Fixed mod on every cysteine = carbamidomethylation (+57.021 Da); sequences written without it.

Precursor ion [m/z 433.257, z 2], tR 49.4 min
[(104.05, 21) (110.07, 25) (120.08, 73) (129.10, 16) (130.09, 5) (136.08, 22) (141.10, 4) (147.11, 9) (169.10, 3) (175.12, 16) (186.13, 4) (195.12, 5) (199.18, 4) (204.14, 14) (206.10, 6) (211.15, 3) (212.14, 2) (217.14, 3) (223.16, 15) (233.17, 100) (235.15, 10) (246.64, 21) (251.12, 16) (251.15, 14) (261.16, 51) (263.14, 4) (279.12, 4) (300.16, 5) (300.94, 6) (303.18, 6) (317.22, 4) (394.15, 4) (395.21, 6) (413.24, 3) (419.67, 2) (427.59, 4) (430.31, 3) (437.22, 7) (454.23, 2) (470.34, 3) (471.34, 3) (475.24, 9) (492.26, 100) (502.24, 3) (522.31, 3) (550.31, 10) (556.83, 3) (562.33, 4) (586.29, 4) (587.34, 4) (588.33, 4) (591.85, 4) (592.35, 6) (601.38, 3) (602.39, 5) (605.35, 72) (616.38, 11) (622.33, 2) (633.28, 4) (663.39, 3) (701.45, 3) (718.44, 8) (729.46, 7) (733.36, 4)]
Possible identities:
1) FILPGYR, probability 90%
2) FLLPGYR, probability 5%
Modifications: none
Chemical formula: C43H64N10O9
Calculated monoisotopic mass: 864.4858 Da
Intensity explained: 61%
Observed mass: 864.499 Da
Stretches of unproven order: G5-Y6
What each peak is (best match): F immonium = 120.08, Y immonium = 136.08, y1 = 175.12, internal LP = 211.15, a2 = 233.17, y4++ = 246.64, b2 = 261.16, y5++ = 303.18, y3 = 395.21, y4-NH3 = 475.24, y4 = 492.26, y5-NH3 = 588.33, y5 = 605.35, y6 = 718.44

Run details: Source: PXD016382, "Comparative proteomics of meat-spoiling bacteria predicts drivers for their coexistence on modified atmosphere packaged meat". Sample details: material: bacterial cells; medium: meat simulation medium; time: exponential growth phase. Cleavage enzyme: trypsin. Data were collected with HCD fragmentation on Q Exactive HF-X.